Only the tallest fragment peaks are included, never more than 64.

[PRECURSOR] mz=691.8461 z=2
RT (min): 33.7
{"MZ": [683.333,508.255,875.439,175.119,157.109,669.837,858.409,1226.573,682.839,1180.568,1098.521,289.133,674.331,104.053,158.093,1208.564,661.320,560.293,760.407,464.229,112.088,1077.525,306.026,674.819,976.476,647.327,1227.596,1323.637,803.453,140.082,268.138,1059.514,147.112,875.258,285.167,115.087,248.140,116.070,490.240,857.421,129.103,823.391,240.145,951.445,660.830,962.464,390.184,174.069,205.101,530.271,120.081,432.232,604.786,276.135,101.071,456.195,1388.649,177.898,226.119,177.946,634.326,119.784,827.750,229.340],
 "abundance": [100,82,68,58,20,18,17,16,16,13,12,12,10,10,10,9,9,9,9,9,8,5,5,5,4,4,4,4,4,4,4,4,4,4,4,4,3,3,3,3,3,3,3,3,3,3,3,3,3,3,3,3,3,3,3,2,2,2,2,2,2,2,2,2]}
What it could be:
#1 RQFQSLDTTMR (99%)
Chemical formula: C57H95N19O19S
Taxon: Homo sapiens
Order taken from the database: none
Fragment matches: 101.07 imm Q, 104.05 imm M, 112.09 imm R-17, 120.08 imm F, 157.11 y1-18, 158.09 y1-17, 175.12 y1, 248.14 internal QF-28, 268.14 b2-17, 276.14 internal QF, 285.17 b2, 289.13 y2-17, 390.18 y3-17, 432.23 b3, 490.24 y4-18, 508.26 y4, 530.27 b9-18^2, 560.29 b4, 604.79 b10^2, 647.33 b5, 682.84 prec-18^2, 683.33 prec-17^2, 760.41 b6, 823.39 y7, 857.42 b7-18, 858.41 b7-17, 875.44 b7, 951.45 y8, 976.48 b8, 1059.51 b9-18, 1077.53 b9, 1098.52 y9, 1180.57 a10, 1208.56 b10, 1226.57 y10

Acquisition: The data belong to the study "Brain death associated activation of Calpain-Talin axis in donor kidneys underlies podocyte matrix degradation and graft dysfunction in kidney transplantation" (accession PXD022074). Material from Homo sapiens was analysed. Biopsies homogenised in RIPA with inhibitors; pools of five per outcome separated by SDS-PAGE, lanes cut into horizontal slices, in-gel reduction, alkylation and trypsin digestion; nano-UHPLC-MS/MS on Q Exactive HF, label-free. Sample conditions: run type: fraction series; material: kidney cortex biopsy, pooled; fraction: gel slice 12. Enzymatic digestion was performed using trypsin. The measurements were made on Q Exactive HF.